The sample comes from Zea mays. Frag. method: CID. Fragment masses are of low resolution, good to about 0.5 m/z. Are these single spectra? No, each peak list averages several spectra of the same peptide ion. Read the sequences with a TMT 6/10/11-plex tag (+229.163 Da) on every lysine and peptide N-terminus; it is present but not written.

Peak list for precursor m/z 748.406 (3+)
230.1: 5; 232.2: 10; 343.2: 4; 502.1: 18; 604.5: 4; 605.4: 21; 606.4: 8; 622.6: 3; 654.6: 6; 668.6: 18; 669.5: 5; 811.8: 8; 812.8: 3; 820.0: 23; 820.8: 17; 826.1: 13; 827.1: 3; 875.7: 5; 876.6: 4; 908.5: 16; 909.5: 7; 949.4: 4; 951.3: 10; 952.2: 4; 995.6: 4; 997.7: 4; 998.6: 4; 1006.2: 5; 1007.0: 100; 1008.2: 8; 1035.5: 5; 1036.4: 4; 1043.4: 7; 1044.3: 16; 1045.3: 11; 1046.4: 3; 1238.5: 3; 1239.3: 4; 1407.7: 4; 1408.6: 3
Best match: IFDNMQKPAFVFDGR
Confidence in the match: 0.98
Modifications: only the fixed ones; Formula: C98[13C]8H161N23[15N]2O26S; Theoretical neutral mass: 2242.1974 Da; Explained intensity: 36%
Assigned peaks: y2 (232.2), y8 (908.5), y12++ (820.0), y14++ (951.3), b1 (343.2), b3 (605.4), b7++ (668.6), b10++ (826.1), b11++ (875.7), b12++ (949.4), b13-H2O++ (997.7), b3 13C (606.4), y8 13C (909.5)